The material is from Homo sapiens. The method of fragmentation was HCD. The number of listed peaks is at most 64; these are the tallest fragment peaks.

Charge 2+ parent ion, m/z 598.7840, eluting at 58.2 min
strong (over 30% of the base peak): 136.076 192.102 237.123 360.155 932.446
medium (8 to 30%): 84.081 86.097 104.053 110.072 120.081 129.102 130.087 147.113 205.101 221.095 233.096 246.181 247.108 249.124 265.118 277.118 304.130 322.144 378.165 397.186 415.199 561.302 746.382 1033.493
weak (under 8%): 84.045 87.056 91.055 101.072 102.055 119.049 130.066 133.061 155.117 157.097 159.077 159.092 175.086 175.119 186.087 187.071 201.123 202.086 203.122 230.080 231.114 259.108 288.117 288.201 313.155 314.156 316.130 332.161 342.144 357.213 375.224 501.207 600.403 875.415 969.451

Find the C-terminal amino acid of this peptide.
Lysine (K).

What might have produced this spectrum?
YTGEGQWEVK - 99%

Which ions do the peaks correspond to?
84.045 = imm. E-H2O | 84.081 = imm. K-NH3 | 101.072 = imm. Q | 102.055 = imm. E | 129.102 = y1-H2O | 130.087 = y1-NH3 | 136.076 = imm. Y | 147.113 = y1 | 159.077 = internal TG | 159.092 = imm. W | 186.087 = internal GQ | 187.071 = internal GE | 237.123 = a2 | 246.181 = y2 | 247.108 = b2-H2O | 265.118 = b2 | 288.117 = internal TGE | 304.130 = b3-H2O | 316.130 = internal WE | 357.213 = y3-H2O | 375.224 = y3 | 397.186 = internal WEV-H2O | 415.199 = internal WEV | 501.207 = internal EGQW | 561.302 = y4 | 746.382 = y6 | 932.446 = y8 | 1033.493 = y9

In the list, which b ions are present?
b2.

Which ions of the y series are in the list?
y1, y2, y3, y4, y6, y8 and y9.

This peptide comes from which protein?
Protein SEC13 homolog (SEC13, P55735), residues 134 to 143.